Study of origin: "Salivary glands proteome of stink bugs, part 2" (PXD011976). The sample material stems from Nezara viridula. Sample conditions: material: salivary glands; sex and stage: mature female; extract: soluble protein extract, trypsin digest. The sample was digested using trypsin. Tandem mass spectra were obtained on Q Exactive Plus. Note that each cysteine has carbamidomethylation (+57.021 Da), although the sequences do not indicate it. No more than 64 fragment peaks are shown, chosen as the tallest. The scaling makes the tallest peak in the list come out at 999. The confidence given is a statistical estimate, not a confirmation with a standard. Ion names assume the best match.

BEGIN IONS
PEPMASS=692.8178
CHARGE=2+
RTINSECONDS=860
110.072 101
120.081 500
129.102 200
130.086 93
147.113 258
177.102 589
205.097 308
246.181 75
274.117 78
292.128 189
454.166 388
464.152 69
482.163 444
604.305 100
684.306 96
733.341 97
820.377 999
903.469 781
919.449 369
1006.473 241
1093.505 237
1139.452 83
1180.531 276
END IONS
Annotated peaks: y1 at 147.113, y5 at 604.305, y6 at 733.341, y7 at 820.377, y8 at 919.449, y9 at 1006.473, y10 at 1093.505, y11 at 1180.531, b2 at 205.097, b3 at 292.128, y1-H2O at 129.102, y1-NH3 at 130.086, b3-H2O at 274.117, a2 at 177.102, parent-NH3++ at 684.306, Imm-F at 120.081
What it could be:
  GFSSSVSENSQQK (99%)
Theoretical neutral mass: 1383.6266 Da
Matched intensity: 70%
Cleavages seen: 8 of 12
From protein: Sec1 family domain-containing protein 2 (NEZAVI_LOCUS10693, A0A9P0HGR6)
Taxon: Nezara viridula
Order not fixed by the main ion series: G1-F2, N9-Q12